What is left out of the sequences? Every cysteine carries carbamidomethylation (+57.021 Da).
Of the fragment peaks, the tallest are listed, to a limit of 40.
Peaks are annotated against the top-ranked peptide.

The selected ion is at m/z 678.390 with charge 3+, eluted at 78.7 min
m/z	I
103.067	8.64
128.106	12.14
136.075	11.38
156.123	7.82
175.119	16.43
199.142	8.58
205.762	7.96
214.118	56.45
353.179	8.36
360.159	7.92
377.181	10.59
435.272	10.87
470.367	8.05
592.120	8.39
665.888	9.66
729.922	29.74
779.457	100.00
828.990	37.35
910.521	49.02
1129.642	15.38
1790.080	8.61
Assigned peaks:
immonium Y: 136.08
y1: 175.12
internal-VV: 199.14
b2: 214.12
b3-NH3: 360.16
b3: 377.18
y3: 435.27
y11++: 665.89
y12++: 729.92
y13++: 779.46
y14++: 828.99
y15++: 910.52
Call: VNYVVQEAIVVIRDIFR
Confidence: 0.90
Other possibilities: -
Modified residues: none | Elemental formula: C94H153N25O25 | Backbone bonds with an ion: 7 of 16 | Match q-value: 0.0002 | Source protein: AP-2 complex subunit beta (AP2B1, P63010) | Protein positions: 403-419 | Measured neutral mass: 2032.148 Da

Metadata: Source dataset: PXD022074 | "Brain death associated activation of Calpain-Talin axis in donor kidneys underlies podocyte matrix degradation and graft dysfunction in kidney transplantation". Species of origin: Homo sapiens. Proteolysis was carried out with trypsin. Run on Q Exactive HF.